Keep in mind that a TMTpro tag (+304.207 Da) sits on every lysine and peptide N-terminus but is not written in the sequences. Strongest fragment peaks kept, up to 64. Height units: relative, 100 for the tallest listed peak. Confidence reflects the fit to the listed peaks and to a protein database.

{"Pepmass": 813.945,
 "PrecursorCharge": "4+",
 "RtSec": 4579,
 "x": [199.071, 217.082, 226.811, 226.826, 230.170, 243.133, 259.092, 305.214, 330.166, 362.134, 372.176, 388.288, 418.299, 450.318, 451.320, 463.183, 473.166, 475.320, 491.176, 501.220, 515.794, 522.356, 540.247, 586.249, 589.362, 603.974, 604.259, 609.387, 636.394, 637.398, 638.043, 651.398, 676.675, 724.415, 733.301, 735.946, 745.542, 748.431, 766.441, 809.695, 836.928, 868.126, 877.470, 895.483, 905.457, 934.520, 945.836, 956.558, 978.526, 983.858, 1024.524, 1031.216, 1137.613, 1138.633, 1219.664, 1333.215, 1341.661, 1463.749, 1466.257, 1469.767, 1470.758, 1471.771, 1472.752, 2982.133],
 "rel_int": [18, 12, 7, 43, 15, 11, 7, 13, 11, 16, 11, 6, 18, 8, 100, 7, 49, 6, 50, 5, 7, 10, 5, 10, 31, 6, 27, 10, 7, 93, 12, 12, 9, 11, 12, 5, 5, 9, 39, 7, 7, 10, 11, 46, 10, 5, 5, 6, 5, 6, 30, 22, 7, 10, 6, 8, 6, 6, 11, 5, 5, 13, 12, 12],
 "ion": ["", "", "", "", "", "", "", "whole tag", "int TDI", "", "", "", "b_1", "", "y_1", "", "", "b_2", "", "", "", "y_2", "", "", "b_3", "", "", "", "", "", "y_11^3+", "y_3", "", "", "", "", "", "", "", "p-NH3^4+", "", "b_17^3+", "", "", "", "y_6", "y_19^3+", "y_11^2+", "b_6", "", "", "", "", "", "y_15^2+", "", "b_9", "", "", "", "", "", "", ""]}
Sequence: IGNPEYFTDIEFRKPADEAK (almost certain)
Formula: C130[13C]21H233N29[15N]6O43
Theoretical neutral mass: 3251.7648 Da
Explained intensity: 26%
Bonds covered: 10 of 19
Measured neutral mass: 3251.751 Da

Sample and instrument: Protease used: trypsin. The data come from Orbitrap Fusion Lumos.